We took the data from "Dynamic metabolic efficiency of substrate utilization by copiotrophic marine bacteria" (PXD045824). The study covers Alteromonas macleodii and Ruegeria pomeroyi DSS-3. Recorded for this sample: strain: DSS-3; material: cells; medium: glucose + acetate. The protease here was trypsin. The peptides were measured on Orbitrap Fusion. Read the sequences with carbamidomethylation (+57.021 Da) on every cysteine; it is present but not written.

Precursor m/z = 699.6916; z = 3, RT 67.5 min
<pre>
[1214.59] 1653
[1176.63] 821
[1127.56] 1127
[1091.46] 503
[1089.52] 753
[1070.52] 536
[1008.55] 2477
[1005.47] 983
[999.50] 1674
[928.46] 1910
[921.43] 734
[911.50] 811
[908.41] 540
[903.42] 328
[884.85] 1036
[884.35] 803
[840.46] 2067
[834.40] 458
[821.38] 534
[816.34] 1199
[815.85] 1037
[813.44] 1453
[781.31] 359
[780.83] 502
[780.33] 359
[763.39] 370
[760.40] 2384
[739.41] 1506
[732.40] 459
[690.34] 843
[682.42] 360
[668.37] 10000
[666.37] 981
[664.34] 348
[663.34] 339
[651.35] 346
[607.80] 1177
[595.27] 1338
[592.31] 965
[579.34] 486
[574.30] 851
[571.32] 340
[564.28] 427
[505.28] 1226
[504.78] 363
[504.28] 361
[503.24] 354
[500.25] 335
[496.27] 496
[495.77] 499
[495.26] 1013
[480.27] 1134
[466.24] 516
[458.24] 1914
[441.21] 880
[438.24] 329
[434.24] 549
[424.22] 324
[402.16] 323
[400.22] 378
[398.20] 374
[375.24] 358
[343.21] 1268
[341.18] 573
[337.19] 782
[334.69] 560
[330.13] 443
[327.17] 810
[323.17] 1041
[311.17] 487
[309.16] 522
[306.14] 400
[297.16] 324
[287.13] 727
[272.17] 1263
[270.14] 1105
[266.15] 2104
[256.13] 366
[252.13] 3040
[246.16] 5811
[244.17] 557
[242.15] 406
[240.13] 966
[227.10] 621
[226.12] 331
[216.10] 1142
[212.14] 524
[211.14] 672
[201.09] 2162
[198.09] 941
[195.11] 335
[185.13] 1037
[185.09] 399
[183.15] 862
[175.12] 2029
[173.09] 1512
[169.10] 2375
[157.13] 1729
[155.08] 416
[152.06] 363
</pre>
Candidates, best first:
- AEEPPAPAASPAPATAPLPDAR [0.99]
PTMs: none
Monoisotopic mass: 2096.0538 Da
Error: -0.4 ppm
Bond coverage: 14 of 21
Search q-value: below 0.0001
Species: Ruegeria pomeroyi
Observed mass: 2096.053 Da
Residues whose order the peaks leave open: A1-E2, P4-A6, P7-A9, P11-A12, P19-D20
Fragment matches:
a2	173.09
y1	175.12
b2	201.09
APA internal	240.13
y2	246.16
PAT-H2O internal	252.13
ASP internal	256.13
PPA internal	266.15
PAT internal	270.14
APAA internal	311.17
PAAS internal	327.17
b3	330.13
y6^2+	334.69
PAPA internal	337.19
APAT internal	341.18
PPAPA internal	434.24
PAPAT internal	438.24
y4-NH3	441.21
y4	458.24
PAPAAS internal	495.26
y10-H2O^2+	495.77
y10-NH3^2+	496.27
y10^2+	504.78
PPAPAA internal	505.28
y5	571.32
b6	595.27
y6-NH3	651.35
y6	668.37
y7	739.41
b9	834.40
y8	840.46
b10-H2O	903.42
y9	911.50
b10	921.43
y10	1008.55
b12	1089.52
y12	1176.63